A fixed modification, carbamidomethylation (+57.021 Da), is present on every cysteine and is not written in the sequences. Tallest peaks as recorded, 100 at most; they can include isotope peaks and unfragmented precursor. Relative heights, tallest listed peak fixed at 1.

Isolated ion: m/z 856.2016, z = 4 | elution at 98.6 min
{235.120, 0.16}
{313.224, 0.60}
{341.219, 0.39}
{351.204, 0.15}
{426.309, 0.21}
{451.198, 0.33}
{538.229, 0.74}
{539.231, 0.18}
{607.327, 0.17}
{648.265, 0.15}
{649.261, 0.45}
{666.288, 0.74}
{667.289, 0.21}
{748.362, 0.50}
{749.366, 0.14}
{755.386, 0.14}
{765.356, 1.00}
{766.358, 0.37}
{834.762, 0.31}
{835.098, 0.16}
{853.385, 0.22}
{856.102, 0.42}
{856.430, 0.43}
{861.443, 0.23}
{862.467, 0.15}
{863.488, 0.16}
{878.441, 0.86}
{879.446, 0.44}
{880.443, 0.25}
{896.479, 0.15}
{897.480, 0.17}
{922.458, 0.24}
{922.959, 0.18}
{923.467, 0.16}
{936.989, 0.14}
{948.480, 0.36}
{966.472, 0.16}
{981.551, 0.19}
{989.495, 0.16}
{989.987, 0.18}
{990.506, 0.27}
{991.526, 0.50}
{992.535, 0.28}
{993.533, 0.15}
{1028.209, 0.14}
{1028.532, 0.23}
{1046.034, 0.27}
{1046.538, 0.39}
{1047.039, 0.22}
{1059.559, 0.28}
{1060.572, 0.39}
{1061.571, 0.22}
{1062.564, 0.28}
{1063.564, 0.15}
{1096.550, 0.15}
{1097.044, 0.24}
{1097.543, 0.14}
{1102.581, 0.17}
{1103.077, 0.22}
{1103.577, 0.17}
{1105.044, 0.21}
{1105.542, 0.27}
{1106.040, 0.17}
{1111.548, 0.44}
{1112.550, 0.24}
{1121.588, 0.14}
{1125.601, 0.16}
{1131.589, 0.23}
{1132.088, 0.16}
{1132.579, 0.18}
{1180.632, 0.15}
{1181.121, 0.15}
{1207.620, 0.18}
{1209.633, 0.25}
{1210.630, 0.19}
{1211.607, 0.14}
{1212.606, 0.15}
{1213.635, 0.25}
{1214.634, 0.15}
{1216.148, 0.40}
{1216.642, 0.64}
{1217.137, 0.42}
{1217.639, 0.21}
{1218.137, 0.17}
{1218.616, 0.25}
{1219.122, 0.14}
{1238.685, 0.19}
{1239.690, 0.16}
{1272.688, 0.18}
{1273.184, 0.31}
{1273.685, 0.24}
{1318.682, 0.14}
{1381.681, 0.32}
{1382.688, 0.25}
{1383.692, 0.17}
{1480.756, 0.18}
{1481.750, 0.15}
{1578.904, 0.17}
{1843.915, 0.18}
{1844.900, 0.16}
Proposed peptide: GLGILTTMTVLLHEVPHEVGDFAILVQSGCSK
Reliability: very strong
Formula: C152H249N39O46S2 | Precursor error: -0.4 ppm | Intensity explained: 52% | Backbone bonds with an ion: 13 of 31 | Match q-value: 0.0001 | Protein: Zinc transporter SLC39A7 (SLC39A7, Q92504) | Organism: Homo sapiens | Observed mass: 3420.777 Da | Order not shown by the fragments: G1-I4, L5-L12, H13-V15, P16-E18, G20-D21, G29-K32
Peak labels: 313.224 -> a4 | 341.219 -> b4 | 451.198 -> y4 | 538.229 -> y5 | 539.231 -> y5 isotope | 649.261 -> y6-NH3 | 666.288 -> y6 | 667.289 -> y6 isotope | 765.356 -> y7 | 766.358 -> y7 isotope | 878.441 -> y8 | 879.446 -> y8 isotope | 880.443 -> y8 2nd isotope | 922.458 -> y17++ | 922.959 -> y17++ isotope | 923.467 -> y17++ 2nd isotope | 991.526 -> y9 | 992.535 -> y9 isotope | 993.533 -> y9 2nd isotope | 1062.564 -> y10 | 1063.564 -> y10 isotope | 1105.044 -> y20++ | 1105.542 -> y20++ isotope | 1106.040 -> y20++ 2nd isotope | 1180.632 -> b22++ | 1209.633 -> y11 | 1210.630 -> y11 isotope | 1216.148 -> b23++ | 1216.642 -> b23++ isotope | 1217.137 -> b23++ 2nd isotope | 1217.639 -> b23++ 3rd isotope | 1272.688 -> b24++ | 1273.184 -> b24++ isotope | 1273.685 -> b24++ 2nd isotope | 1381.681 -> y13 | 1382.688 -> y13 isotope | 1383.692 -> y13 2nd isotope | 1480.756 -> y14 | 1481.750 -> y14 isotope | 1578.904 -> b15 | 1843.915 -> y17

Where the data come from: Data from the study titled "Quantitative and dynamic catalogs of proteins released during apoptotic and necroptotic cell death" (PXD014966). The biological source of the sample is Homo sapiens. Sample conditions: time: 7 h; method: label-free. Digestion was done with trypsin. Which fragmentation method? HCD.